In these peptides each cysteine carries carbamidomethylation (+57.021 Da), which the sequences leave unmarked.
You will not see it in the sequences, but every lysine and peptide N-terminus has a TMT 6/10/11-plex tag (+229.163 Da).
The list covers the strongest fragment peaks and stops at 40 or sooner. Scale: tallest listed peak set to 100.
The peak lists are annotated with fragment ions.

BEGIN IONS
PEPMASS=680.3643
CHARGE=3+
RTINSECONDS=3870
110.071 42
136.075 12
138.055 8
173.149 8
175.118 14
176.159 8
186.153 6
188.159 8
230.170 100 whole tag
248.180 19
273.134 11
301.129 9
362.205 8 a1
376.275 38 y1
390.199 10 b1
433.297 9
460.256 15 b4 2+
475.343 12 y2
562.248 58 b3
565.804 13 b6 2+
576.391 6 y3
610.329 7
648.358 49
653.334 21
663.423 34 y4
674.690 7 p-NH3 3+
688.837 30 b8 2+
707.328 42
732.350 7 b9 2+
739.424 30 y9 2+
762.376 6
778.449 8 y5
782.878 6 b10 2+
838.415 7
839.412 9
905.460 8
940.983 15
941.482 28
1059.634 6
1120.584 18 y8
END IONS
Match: CGDKPNMDSTVK 99%
Modified residues: only the fixed ones
Molecular formula: C77[13C]12H150N19[15N]3O27S2
Precursor mass error: -4.2 ppm
Share of listed intensity explained: 53%
Bond coverage: 9 of 11
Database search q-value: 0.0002
Source protein: Elongator complex protein 1 (Elp1, Q7TT37)
Protein positions: 451-462
Measured neutral mass: 2038.071 Da

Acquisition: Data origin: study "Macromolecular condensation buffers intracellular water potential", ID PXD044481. Sample origin: Mus musculus. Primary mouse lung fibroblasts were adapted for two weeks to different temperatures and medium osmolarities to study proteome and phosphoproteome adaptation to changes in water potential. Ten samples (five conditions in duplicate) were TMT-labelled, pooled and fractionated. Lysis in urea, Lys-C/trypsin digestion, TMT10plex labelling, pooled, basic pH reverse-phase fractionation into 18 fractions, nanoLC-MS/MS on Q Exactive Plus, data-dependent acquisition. Digestion enzyme: trypsin. The peptide ions were fragmented by HCD.